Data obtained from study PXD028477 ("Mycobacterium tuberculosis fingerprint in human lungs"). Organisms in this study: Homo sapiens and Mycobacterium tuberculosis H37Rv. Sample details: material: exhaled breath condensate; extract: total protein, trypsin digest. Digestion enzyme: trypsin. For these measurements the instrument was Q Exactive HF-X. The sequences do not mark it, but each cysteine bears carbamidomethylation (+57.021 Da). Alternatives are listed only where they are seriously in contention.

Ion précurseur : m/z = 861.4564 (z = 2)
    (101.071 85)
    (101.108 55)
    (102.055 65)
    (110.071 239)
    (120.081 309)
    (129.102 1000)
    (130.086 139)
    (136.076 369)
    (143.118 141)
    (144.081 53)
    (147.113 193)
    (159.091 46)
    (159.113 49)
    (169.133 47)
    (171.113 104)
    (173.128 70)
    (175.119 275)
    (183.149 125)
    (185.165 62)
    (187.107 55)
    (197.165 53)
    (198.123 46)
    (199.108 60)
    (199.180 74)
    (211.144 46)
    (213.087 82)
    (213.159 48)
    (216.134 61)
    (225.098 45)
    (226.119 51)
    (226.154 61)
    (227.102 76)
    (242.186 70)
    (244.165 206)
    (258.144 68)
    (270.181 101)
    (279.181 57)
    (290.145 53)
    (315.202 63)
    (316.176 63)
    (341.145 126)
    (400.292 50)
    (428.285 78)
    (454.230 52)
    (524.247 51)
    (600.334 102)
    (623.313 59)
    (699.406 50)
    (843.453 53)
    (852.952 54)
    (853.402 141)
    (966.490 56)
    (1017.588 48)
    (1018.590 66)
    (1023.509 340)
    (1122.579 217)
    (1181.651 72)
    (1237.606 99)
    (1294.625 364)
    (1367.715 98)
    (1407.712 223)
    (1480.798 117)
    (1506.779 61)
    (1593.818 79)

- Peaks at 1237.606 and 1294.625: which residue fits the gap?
  The two peaks differ by 57.019; this matches glycine (G), residue mass 57.021.

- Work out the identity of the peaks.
  175.12 [y(1) +R], 290.15 [y(2) +D], 524.25 [y(4) +FS], 623.31 [y(5) +V], 853.40 [y(7) +TE], 966.49 [y(8) +I], 1023.51 [y(9) +G], 1122.58 [y(10) +V], 1237.61 [y(11) +D], 1294.63 [y(12) +G], 1407.71 [y(13) +L], 1506.78 [y(14) +V], 1593.82 [y(15) +S], 216.13 [b(2) +KS], 315.20 [b(3) +V], 428.29 [b(4) +L], 600.33 [b(6) +GD], 699.41 [b(7) +V], 198.12 [b(2)-H2O], 199.11 [b(2)-NH3], 1181.65 [b(12)-NH3], 101.11 [a(1)], 400.29 [a(4)], 270.18 [internal VLG], 102.06 [immonium E], 120.08 [immonium F]

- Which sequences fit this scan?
  KSVLGDVGITEVFSDR - 99%

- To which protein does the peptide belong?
  Alpha-1-antiproteinase (SERPINA1, P34955, Bos taurus), residues 322 to 337.

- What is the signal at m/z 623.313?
  Ion: y(5). m/z: 623.313. Corresponds to the last 5 residues (VFSDR), charge 1+.

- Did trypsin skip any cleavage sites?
  Cleavage did not occur after K1; the total is 1.